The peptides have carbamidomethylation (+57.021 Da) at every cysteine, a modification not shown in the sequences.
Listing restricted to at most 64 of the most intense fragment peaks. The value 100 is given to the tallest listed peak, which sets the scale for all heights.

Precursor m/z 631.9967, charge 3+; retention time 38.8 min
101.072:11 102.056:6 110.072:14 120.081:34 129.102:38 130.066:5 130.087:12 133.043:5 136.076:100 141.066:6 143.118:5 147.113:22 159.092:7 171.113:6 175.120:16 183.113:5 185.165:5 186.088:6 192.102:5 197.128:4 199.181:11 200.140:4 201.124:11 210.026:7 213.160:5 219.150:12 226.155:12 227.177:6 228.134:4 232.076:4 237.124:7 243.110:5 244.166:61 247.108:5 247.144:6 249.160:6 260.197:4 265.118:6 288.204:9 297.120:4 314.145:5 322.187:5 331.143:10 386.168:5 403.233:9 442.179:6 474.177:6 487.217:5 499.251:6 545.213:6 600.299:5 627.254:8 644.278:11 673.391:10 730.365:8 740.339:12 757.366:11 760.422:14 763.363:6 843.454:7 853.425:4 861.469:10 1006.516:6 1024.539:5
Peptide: ANQCAVLIYTSGTTGIPK
Confidence: secure, 99%
Alternatives: none in contention
Modifications: only the fixed ones; Precursor error: +0.9 ppm; From protein: Long-chain-fatty-acid--CoA ligase ACSBG2 (ACSBG2, Q5FVE4); Position in protein: 221-238; Order taken from the database: A1-N2, G12-I16
Assignments: imm(Y) 136.076, y(2) 244.166, y(1)-H2O 129.102, y(1) 147.113, y(8) 760.422, y(2)-H2O 226.155, b(7)-NH3 740.339, y(1)-NH3 130.087, imm(Q) 101.072, int(LI-CO) 199.181, b(7) 757.366, b(6) 644.278, y(7) 673.391, int(CAV) 331.143, y(9) 861.469, b(6)-NH3 627.254, y(9)-H2O 843.454, int(YT-CO) 237.124, y(5)-H2O(2+) 249.160, b(5) 545.213, y(10)-H2O 1006.516, b(4) 474.177, int(AV) 171.113, int(YT) 265.118, int(LI) 227.177, b(2) 186.088, int(AV-CO) 143.118, int(NQ) 243.110, y(10) 1024.539, imm(C(cam)) 133.043, int(VL-CO) 185.165, int(YT-H2O) 247.108, int(VL) 213.160, b(3) 314.145, int(CA) 232.076, b(8)-NH3 853.425, b(3)-NH3 297.120

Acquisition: The origin of the sample is Homo sapiens. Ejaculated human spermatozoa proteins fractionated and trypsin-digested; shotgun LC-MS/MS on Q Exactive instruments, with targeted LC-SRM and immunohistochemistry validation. Sample details: material: ejaculated spermatozoa. The digest was prepared with trypsin. Fragmentation: HCD.